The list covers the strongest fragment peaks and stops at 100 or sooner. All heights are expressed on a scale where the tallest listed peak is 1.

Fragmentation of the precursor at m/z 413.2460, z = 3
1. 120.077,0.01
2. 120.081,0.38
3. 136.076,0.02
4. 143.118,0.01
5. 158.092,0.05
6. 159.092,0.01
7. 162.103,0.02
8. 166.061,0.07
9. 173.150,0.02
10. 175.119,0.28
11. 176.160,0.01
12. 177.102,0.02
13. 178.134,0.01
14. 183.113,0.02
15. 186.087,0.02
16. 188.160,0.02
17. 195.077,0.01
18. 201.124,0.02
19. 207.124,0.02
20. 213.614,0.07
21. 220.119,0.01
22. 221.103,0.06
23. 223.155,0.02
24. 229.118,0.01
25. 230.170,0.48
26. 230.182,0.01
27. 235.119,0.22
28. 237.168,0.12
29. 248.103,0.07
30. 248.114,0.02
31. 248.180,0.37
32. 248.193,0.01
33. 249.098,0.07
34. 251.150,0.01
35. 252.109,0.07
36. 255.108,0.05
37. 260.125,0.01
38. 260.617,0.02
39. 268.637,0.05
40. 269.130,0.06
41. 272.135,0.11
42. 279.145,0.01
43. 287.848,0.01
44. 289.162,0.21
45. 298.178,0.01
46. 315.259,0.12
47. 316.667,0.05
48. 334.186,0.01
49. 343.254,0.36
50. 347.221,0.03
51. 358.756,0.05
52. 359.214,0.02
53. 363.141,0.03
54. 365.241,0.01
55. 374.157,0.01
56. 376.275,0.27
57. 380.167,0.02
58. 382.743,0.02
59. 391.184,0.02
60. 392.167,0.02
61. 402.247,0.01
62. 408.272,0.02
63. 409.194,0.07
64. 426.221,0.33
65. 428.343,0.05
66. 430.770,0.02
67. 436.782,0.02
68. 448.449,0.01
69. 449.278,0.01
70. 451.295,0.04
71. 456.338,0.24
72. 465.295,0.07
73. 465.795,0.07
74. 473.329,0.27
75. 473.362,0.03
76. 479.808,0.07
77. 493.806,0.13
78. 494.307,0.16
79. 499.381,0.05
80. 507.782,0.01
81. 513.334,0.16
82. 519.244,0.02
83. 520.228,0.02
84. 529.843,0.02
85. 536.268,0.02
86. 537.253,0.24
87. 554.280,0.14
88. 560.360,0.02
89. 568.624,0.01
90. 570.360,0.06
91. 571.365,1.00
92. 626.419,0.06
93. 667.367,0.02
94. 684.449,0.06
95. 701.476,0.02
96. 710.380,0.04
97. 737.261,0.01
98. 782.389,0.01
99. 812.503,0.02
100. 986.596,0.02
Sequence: (+229.16)-LLDGM(+15.99)SK(+229.16) (more likely than not)
Measured neutral mass: 1236.716 Da
Peak annotations: 223.155 is y2-18^2; 230.170 is whole tag; 315.259 is a1; 334.186 is y4^2; 343.254 is b1; 376.275 is y1; 428.343 is a2; 456.338 is b2; 571.365 is b3; 667.367 is y4; 782.389 is y5

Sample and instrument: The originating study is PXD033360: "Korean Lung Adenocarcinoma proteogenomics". Organism: Homo sapiens. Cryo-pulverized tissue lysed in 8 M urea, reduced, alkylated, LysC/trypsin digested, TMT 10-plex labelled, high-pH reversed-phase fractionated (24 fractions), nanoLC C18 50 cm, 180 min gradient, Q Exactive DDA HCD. Experimental condition: material: lung tissue; clinical group: never-smoker lung adenocarcinoma without EGFR or ALK alteration; extract: tryptic peptides, high-pH reversed-phase fraction, global proteome; fraction: 9. The sample was digested using trypsin. The measurements used Q Exactive as the mass spectrometer and HCD for fragmentation.